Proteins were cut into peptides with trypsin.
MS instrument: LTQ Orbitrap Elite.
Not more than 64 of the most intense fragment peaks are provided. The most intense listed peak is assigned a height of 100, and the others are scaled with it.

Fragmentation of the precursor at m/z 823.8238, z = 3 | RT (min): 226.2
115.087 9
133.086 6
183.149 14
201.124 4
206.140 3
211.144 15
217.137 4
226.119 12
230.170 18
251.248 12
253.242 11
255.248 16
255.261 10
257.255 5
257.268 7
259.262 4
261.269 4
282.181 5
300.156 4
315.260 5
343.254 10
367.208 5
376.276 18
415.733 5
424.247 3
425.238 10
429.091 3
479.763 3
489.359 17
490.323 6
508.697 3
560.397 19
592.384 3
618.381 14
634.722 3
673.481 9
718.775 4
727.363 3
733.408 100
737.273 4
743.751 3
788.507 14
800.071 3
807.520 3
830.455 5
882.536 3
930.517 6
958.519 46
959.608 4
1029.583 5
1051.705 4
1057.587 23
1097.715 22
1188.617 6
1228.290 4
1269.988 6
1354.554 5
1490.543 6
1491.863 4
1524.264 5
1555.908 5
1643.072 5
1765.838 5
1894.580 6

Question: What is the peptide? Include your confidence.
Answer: [+229.1629]-IFQDPQVMLAPLVDIALK[+229.1629], probability 0.99

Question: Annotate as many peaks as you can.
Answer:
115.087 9 none
133.086 6 none
183.149 14 internal PL-CO
201.124 4 none
206.140 3 none
211.144 15 internal PL
217.137 4 none
226.119 12 internal PQ
230.170 18 whole tag
251.248 12 none
253.242 11 none
255.248 16 none
255.261 10 none
257.255 5 none
257.268 7 none
259.262 4 none
261.269 4 none
282.181 5 internal LAP
300.156 4 internal DIA
315.260 5 a1
343.254 10 b1
367.208 5 none
376.276 18 y1
415.733 5 none
424.247 3 none
425.238 10 internal PLVD
429.091 3 none
479.763 3 none
489.359 17 y2
490.323 6 b2
508.697 3 none
560.397 19 y3
592.384 3 none
618.381 14 b3
634.722 3 none
673.481 9 y4
718.775 4 none
727.363 3 none
733.408 100 b4
737.273 4 none
743.751 3 none
788.507 14 y5
800.071 3 none
807.520 3 none
830.455 5 b5
882.536 3 none
930.517 6 none
958.519 46 b6
959.608 4 none
1029.583 5 none
1051.705 4 none
1057.587 23 b7
1097.715 22 y8
1188.617 6 b8
1228.290 4 none
1269.988 6 none
1354.554 5 none
1490.543 6 none
1491.863 4 none
1524.264 5 none
1555.908 5 none
1643.072 5 none
1765.838 5 none
1894.580 6 none